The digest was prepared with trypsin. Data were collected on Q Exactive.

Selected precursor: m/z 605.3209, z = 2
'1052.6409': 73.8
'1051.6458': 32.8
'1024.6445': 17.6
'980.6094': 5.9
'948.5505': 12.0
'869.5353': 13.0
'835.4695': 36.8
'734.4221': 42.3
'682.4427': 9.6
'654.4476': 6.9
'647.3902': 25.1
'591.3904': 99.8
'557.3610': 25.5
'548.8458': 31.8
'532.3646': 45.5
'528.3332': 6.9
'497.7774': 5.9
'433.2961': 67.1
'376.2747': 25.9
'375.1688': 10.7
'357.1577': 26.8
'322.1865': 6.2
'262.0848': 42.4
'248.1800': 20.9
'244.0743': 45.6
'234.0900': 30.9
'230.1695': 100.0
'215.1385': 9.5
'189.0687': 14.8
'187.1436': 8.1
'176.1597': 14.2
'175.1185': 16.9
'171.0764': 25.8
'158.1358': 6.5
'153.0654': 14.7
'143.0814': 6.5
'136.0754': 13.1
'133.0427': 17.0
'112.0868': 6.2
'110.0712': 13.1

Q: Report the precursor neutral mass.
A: By the relation M = (m/z − 1.00728) × 2, M is 1208.627 Da.

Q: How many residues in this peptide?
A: The peptide has 9 residues.

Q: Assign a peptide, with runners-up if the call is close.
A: C[+57.0215]TLTSDVGK[+229.1629]
Certainty: secure, 99%
Also possible: none

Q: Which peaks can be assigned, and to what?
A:
230.1695 tag ion
433.2961 y_2
244.0743 b_2-H2O
532.3646 y_3
262.0848 b_2
734.4221 y_5
835.4695 y_6
234.0900 a_2
357.1577 b_3-H2O
376.2747 y_1
647.3902 y_4
133.0427 a_1
948.5505 y_7
375.1688 b_3
215.1385 int(TL)
187.1436 int(TL-CO)

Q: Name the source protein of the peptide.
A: Ig-like domain-containing protein (NEMVEDRAFT_v1g80763, A7RGM1), residues 542 to 550.

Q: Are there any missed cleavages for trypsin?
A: The peptide contains none.

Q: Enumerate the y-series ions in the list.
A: y1, y2, y3, y4, y5, y6 and y7.